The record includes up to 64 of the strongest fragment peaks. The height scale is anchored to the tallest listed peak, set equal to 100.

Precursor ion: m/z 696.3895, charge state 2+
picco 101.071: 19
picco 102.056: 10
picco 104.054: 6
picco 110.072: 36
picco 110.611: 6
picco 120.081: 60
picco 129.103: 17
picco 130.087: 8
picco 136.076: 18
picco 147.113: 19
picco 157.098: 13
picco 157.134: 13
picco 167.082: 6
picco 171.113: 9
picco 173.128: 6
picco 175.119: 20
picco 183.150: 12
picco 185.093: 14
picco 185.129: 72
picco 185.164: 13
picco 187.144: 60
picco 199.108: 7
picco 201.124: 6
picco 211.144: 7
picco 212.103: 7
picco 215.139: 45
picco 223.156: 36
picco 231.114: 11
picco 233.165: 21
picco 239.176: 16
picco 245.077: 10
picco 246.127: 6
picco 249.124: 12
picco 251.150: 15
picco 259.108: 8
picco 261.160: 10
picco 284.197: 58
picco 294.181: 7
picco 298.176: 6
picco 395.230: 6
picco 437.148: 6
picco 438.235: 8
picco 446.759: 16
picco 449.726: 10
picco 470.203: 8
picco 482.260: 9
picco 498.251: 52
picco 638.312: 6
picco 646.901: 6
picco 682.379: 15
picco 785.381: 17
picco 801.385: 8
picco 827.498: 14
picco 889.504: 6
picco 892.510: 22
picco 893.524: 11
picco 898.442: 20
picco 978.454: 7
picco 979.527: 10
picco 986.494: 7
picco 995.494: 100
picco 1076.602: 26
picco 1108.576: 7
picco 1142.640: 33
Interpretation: TLTPSPISLSTFK (confidence 90%)
Modifications: none
Calculated mass: 1390.7708 Da
Mass error: -4.5 ppm
Matched intensity: 27%
Cleavages seen: 8 of 12
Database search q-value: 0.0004
Order not fixed by the main ion series: T1-L2, P4-S5, P6-I7, S8-L9
Interpreted peaks: Imm-F = 120.08 | a2 = 187.14 | b2 = 215.14 | y10 = 1076.60 | y8 = 892.51 | y1 = 147.11 | y1-H2O = 129.10 | y8++ = 446.76 | y6 = 682.38 | y4 = 482.26 | y1-NH3 = 130.09 | y2 = 294.18 | b3-H2O = 298.18 | y3 = 395.23
Probable second peptide in the scan: LAVIPPSAFYSAR/2 at m/z 696.39, with y1 = 175.12 | b2 = 185.13 | b3 = 284.20 | y7 = 801.39 | y8 = 898.44 | y9 = 995.49 | y10 = 1108.58

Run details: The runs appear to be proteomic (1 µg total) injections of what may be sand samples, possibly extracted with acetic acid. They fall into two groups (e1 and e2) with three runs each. Cleaved with trypsin. MS2 fragmentation method: HCD.